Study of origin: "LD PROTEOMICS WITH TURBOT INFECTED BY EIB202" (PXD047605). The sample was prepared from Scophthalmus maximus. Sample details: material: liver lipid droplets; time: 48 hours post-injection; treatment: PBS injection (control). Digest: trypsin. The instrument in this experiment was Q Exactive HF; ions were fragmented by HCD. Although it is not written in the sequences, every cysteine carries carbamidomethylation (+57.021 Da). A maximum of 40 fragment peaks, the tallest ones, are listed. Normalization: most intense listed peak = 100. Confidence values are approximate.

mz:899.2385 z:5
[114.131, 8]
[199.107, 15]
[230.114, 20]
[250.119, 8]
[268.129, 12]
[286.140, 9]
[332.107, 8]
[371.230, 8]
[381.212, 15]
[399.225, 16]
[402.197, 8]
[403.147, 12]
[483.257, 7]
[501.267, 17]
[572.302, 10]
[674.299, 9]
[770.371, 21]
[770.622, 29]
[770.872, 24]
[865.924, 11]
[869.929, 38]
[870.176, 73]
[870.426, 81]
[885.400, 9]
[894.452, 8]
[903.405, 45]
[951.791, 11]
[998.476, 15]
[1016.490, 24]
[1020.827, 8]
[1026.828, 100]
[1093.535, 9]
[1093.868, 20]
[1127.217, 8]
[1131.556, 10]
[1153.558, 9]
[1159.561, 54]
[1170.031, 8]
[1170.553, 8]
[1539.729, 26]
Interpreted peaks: 1170.031 [y19++], 1539.729 [y26++], 1026.828 [y26+++], 1093.535 [y28+++], 1127.217 [y29+++], 1159.561 [y30+++], 230.114 [b2+], 402.197 [b4+], 501.267 [b5+], 572.302 [b6+], 903.405 [b9+], 1016.490 [b10+], 483.257 [b5-H2O+], 770.371 [b8-H2O+], 885.400 [b9-H2O+], 998.476 [b10-H2O+], 199.107 [int. PT], 268.129 [int. PTS-H2O], 286.140 [int. PTS], 332.107 [int. SED], 399.225 [int. IPTS], 403.147 [int. ASED], 1093.868 [y28+++ isotope]
Putative IDs:
1. TQTAVASEDIPTSLPEAESLLAQHESIKNEVDNYKEDYEK (90%)
Mods: none; Calculated mass: 4491.1453 Da; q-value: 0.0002; Observed mass: 4491.156 Da; Stretches of unproven order: T1-Q2, T3-A4, S7-D9, S13-L14, P15-L21, A22-K40